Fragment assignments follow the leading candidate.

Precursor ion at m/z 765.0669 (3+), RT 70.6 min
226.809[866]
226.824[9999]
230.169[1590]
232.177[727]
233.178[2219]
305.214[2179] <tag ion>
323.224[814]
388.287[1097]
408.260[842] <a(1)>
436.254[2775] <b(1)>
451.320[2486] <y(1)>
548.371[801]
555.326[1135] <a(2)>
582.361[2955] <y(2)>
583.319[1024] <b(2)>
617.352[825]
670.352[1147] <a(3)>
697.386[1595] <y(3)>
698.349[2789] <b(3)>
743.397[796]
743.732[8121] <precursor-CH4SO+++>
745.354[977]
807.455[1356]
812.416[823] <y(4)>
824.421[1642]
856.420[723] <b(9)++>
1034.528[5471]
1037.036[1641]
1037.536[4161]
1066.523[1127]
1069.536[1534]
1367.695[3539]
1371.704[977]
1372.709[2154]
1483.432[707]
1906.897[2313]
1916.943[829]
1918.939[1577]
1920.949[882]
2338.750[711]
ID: [TMTpro]-MFDM[Oxidation]GFK[TMTpro]DDMK[TMTpro]
Confidence: secure
Molecular formula: C83[13C]21H164N16[15N]6O28S3 | Theoretical neutral mass: 2292.1774 Da | Error: +0.6 ppm | Intensity explained: 36% | Backbone bonds with an ion: 7 of 10 | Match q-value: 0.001 | Organism: Bdellovibrio bacteriovorus | Observed mass: 2292.179 Da

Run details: Biological source: Bdellovibrio bacteriovorus HD100. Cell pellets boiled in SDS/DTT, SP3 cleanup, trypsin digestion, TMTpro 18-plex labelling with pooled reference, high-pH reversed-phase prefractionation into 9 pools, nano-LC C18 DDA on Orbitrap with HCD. Sample conditions: strain: HD100 and K-12 MG1655; material: cell pellet; genotype: wild type; medium: Ca/HEPES buffer. Cleaved with trypsin. The measurements were made on Orbitrap Fusion Lumos.